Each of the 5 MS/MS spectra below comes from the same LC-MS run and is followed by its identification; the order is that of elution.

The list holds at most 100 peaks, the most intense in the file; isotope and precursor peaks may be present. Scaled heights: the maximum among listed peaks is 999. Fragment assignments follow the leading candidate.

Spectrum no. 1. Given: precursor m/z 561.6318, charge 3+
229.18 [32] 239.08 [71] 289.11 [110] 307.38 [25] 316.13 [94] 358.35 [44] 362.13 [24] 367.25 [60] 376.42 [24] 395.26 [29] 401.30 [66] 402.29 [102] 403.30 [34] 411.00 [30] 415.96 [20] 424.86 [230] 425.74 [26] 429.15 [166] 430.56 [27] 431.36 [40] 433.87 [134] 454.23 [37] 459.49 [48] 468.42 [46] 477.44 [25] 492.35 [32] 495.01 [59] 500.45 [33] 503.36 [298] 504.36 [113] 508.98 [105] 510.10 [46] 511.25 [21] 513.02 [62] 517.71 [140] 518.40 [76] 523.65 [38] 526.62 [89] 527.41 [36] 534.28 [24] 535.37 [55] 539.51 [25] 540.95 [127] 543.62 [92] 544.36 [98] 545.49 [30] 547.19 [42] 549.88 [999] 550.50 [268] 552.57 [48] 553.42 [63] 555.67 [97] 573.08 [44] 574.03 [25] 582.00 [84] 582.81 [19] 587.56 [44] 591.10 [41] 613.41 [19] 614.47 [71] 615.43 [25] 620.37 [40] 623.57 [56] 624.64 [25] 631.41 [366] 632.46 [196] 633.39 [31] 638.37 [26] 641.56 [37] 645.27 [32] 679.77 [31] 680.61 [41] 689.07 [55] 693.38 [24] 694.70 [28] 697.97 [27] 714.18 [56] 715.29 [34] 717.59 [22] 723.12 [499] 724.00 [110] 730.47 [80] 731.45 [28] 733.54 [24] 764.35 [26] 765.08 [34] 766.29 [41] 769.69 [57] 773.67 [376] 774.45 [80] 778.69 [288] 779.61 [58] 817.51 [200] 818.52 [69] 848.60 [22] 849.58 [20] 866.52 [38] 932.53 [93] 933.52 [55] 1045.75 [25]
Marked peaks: 723.12 y14++, 773.67 y15++, 631.41 y6, 503.36 y5, 817.51 y8, 632.46 y6 iso1, 433.87 b8++, 504.36 y5 iso1, 289.11 y3, 402.29 y4, 555.67 p-H2O+++, 316.13 y6++, 932.53 y9, 526.62 b10++, 582.00 b11-H2O++, 730.47 y7, 239.08 b2, 818.52 y8 iso1, 933.52 y9 iso1, 620.37 b6-H2O, 866.52 b8, 403.30 y4 iso1, 395.26 b4, 731.45 y7 iso1, 638.37 b6
Peptide call: HTGVDKLDSVQTIGGR
Conf.: 0.99
Calculated mass: 1681.8747 Da
Precursor error: -0.7 ppm
Measured neutral mass: 1681.874 Da
Residues the ladder does not order: G3-V4, D5-K6, G14-R16

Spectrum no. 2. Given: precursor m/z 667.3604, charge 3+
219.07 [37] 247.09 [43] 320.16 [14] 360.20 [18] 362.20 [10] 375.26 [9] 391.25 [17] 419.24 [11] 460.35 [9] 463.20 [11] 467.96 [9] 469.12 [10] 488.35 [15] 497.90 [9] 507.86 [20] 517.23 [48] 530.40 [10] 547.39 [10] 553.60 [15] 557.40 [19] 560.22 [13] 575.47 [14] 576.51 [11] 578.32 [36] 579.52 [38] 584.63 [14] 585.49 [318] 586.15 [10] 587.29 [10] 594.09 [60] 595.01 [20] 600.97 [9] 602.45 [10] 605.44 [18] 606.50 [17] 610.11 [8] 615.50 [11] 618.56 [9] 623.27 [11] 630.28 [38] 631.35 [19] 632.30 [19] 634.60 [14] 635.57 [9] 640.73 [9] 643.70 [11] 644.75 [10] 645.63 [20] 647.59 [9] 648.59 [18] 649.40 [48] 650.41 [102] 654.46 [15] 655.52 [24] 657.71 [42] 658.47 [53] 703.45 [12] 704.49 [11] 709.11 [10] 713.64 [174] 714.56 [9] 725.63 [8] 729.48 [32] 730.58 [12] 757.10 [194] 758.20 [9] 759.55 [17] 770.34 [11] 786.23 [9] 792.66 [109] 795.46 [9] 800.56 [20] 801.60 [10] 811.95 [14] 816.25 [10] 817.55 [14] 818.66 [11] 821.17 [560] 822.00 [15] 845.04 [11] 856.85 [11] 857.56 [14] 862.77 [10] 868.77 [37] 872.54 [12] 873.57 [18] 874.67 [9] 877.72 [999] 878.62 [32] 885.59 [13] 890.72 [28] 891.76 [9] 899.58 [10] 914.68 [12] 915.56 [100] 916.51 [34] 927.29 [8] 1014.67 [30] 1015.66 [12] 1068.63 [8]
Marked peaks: 877.72 y18++, 821.17 y17++, 585.49 y18+++ or y11++, 757.10 y15++, 713.64 y14++, 792.66 y16++, 247.09 b2, 219.07 a2
Peptide call: FVIGASPASDTEKITAPAPK
Conf.: 0.90
Calculated mass: 1999.0626 Da
Precursor error: -1.6 ppm
Measured neutral mass: 1999.059 Da
Residues the ladder does not order: F1-V2, P7-K20

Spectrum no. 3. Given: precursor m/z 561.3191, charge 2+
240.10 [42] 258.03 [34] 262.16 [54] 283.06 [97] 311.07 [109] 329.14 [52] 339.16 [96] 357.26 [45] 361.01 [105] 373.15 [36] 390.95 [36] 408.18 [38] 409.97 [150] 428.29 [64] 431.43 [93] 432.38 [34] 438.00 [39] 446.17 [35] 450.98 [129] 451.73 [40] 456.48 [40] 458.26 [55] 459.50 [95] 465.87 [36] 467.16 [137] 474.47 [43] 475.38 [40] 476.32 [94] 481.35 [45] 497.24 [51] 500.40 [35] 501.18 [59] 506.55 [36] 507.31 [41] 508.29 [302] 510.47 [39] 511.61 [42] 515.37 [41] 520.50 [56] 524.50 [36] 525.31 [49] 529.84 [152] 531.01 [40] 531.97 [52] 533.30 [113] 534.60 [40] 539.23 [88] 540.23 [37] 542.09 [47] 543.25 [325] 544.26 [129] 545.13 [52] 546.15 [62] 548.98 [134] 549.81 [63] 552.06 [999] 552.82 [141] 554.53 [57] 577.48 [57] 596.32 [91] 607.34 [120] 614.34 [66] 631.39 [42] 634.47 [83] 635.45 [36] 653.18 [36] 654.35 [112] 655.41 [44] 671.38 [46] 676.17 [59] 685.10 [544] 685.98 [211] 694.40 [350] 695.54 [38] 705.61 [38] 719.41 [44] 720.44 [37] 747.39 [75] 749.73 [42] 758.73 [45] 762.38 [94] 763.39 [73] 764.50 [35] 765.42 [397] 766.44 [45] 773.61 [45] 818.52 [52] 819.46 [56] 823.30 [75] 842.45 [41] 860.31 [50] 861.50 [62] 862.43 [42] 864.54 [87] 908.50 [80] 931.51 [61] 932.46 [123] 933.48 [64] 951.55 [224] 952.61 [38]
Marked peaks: 552.06 p-H2O++, 765.42 y7, 694.40 y6, 508.29 y4, 951.55 y9, 607.34 y5, 339.16 b4-H2O, 476.32 y9++, 596.32 b7-H2O, 864.54 y8, 747.39 y7-H2O, 614.34 b7, 428.29 b5, 262.16 y2, 497.24 b6-H2O, 357.26 b4, 766.44 y7 iso1, 240.10 b3-H2O, 842.45 b9-H2O, 515.37 b6, 952.61 y9 iso1, 695.54 y6 iso1
Peptide call: VASVASVFVSR
Conf.: 0.99
Calculated mass: 1120.6241 Da
Precursor error: -0.4 ppm
Measured neutral mass: 1120.624 Da
Residues the ladder does not order: V1-A2, F8-V9, S10-R11

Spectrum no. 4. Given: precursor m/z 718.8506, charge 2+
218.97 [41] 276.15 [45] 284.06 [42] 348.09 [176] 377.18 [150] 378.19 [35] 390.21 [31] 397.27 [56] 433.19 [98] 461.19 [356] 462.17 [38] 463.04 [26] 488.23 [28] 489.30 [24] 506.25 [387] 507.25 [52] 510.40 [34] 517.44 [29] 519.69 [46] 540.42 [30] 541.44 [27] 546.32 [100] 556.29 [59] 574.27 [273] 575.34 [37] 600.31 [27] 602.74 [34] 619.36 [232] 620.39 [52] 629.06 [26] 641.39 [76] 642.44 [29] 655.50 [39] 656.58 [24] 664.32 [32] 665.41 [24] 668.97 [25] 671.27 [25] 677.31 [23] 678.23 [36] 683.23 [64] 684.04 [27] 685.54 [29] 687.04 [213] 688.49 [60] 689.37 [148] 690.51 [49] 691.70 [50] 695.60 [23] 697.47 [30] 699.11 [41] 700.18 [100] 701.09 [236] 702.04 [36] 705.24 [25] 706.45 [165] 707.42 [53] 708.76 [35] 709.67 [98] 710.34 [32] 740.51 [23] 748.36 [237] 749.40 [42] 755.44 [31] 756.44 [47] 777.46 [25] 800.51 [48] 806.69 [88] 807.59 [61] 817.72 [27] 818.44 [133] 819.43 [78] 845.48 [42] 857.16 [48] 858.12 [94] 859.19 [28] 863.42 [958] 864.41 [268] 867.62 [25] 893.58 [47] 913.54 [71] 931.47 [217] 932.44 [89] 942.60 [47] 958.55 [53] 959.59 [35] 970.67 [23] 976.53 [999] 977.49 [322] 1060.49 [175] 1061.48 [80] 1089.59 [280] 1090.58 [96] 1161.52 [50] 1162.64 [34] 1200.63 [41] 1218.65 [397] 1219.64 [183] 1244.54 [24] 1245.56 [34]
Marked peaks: 976.53 y8, 863.42 y7, 1218.65 y10, 506.25 y4, 461.19 b4, 977.49 y8 iso1, 1089.59 y9, 574.27 b5, 864.41 y7 iso1, 748.36 y6, 619.36 y5, 931.47 b8, 1219.64 y10 iso1, 348.09 b3, 1060.49 b9, 377.18 y3, 689.37 b6, 818.44 b7, 546.32 a5, 433.19 a4, 709.67 p-H2O++, 1090.58 y9 iso1, 932.44 b8 iso1, 1061.48 b9 iso1, 819.43 b7 iso1, 556.29 b5-H2O, 958.55 y8-H2O, 507.25 y4 iso1, 620.39 y5 iso1, 1161.52 b10, 690.51 b6 iso1, 276.15 y2, 845.48 y7-H2O, 749.40 y6 iso1, 1200.63 y10-H2O, 462.17 b4 iso1, 575.34 b5 iso1, 959.59 y8-H2O iso1, 378.19 y3 iso1, 1162.64 b10 iso1, 488.23 y4-H2O, 671.27 b6-H2O, 1244.54 b11-H2O
Peptide call: AM(ox)EIIDEIETTR
Conf.: 0.99
Calculated mass: 1435.6865 Da
Precursor error: +0.1 ppm
Measured neutral mass: 1435.687 Da
Residues the ladder does not order: A1-M2, T11-R12

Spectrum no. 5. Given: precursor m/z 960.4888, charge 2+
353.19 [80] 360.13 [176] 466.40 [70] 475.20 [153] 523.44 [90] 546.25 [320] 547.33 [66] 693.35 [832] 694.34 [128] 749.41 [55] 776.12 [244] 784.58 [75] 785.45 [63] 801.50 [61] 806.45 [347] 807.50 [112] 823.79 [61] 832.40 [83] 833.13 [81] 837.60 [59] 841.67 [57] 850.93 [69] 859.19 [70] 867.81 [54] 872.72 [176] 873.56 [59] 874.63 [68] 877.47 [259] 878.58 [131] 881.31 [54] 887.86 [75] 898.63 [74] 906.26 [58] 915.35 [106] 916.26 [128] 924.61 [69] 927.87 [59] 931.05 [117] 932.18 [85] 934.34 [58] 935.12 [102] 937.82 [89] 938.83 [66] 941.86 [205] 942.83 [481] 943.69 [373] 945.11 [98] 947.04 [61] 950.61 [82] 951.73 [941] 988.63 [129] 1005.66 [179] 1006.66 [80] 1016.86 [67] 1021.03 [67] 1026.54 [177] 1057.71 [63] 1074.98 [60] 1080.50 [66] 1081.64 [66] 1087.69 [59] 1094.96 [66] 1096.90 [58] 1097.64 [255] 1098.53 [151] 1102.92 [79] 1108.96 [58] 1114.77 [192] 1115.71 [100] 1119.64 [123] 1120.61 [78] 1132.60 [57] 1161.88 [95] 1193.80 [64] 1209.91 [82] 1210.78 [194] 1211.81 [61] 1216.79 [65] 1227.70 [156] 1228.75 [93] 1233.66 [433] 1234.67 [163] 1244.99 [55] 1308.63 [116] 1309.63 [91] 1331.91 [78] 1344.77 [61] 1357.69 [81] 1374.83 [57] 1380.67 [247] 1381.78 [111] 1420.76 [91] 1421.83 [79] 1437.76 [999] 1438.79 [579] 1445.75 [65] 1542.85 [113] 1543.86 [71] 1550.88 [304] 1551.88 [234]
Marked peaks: 1437.76 y13, 951.73 p-H2O++, 693.35 y6, 1438.79 y13 iso1, 1233.66 y11, 806.45 y7, 546.25 y5, 1550.88 y14, 877.47 y8, 1097.64 b11-NH3, 1380.67 y12, 776.12 y14++, 1551.88 y14 iso1, 1005.66 y9, 1026.54 b10-NH3, 360.13 y3, 1234.67 y11 iso1, 1227.70 b12, 475.20 y4, 1098.53 b11-NH3 iso1, 878.58 y8 iso1, 694.34 y6 iso1, 1119.64 y10, 1542.85 b15-H2O, 807.50 y7 iso1, 1381.78 y12 iso1, 1228.75 b12 iso1, 523.44 b6-NH3, 832.40 y15++, 1357.69 b13-NH3, 353.19 b4-NH3, 1006.66 y9 iso1, 1120.61 y10 iso1, 784.58 b8-NH3, 466.40 b5-NH3, 547.33 y5 iso1, 1445.75 b14, 801.50 b8, 1374.83 b13
Peptide call: QGAIIGFNNQALFADNAR
Conf.: 0.99
Calculated mass: 1918.9650 Da
Precursor error: -1.0 ppm
Measured neutral mass: 1918.963 Da
Residues the ladder does not order: Q1-A3, N16-R18

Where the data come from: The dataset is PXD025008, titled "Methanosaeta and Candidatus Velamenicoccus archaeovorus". Conditions of this sample: run type: fraction series; organism: Methanosaeta and Candidatus Velamenicoccus archaeovorus (enrichment culture); material: cells; medium: methanogenic medium with limonene as carbon source; extract: 10 000 S pellet (10kS cells); fraction: gel slice 01. Protease used: trypsin. How were the spectra acquired? On LTQ Orbitrap Velos, using CID. Fragments were measured at unit resolution, so match them within 0.5 m/z.